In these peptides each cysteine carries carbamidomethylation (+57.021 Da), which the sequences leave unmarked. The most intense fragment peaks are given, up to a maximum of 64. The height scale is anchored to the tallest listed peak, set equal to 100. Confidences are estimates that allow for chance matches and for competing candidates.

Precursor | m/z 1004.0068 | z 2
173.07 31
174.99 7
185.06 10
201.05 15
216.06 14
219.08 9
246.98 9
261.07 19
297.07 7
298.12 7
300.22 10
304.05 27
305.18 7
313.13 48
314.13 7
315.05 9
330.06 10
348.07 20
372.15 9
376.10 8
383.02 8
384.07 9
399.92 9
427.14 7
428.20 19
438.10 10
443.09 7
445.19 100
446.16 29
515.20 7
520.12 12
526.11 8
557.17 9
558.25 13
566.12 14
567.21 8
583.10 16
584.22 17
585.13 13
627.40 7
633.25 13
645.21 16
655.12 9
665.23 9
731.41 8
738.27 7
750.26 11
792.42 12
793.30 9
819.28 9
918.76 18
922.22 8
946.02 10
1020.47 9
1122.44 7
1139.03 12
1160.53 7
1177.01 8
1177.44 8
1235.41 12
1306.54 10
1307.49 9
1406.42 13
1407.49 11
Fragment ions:
261.07: y2 +KN
348.07: y3 +S
445.19: y4 +P
558.25: y5 +L
645.21: y6 +S
792.42: y7 +F
1020.47: y9 +LD
1235.41: y11 +SQ
1306.54: y12 +A
201.05: b2 +TV
330.06: b3 +E
515.20: b5 +AN
427.14: y4-H2O
428.20: y4-NH3
627.40: y6-H2O
383.02: b4-H2O
584.22: b6-H2O
173.07: a2
446.16: y4 isotope
1307.49: y12 isotope
Proposed peptide: TVEANSVASQLDFSLPSKN
Probability correct: 0.99
PTMs: none; Molecular formula: C86H139N23O32; Precursor error: +1.7 ppm; Share of listed intensity explained: 44%; Protein: NAD(P)H-quinone oxidoreductase subunit 2 (ndhB, Q111U1); Organism: Trichodesmium erythraeum; Measured neutral mass: 2005.999 Da; Residues whose order the peaks leave open: T1-V2, A4-N5, S6-V7, S9-Q10, L11-D12, K18-N19

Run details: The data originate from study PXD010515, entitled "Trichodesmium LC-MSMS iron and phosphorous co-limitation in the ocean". The sample is from Trichodesmium erythraeum IMS101. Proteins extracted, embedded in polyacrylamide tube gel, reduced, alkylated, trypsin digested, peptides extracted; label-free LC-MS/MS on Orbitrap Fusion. Cleaved with trypsin. Acquisition instrument: Orbitrap Fusion. Fragment masses are of low resolution, good to about 0.5 m/z.